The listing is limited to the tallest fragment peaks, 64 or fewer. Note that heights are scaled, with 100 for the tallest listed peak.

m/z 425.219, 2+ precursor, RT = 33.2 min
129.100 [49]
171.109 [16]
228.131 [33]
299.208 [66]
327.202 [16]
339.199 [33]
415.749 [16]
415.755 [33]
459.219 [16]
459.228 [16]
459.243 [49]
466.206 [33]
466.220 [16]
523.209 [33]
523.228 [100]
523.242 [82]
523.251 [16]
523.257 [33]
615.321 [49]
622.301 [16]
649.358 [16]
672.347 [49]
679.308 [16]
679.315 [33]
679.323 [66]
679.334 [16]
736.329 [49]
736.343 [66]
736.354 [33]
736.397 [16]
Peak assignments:
ion	m/z
y4	466.206
y5 +G	523.228
y6 +V	622.301
y7 +G	679.323
y8 +G	736.343
b2 +LG	171.109
b3 +G	228.131
b4 +V	327.202
y5-CH4SO	459.228
y7-CH4SO	615.321
a4	299.208
Candidates:
#1 LGGVGGM[Oxidation]SR, 99%
Formula: C33H60N12O12S
Theoretical neutral mass: 848.4174 Da
Intensity explained: 44%
Backbone bonds with an ion: 5 of 8
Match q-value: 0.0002
Residues whose order the peaks leave open: G6-R9

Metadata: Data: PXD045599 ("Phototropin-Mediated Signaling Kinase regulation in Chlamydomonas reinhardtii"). In terms of species, the sample is from Chlamydomonas reinhardtii. Proteolysis was carried out with trypsin. The mass spectrometer was TripleTOF 5600.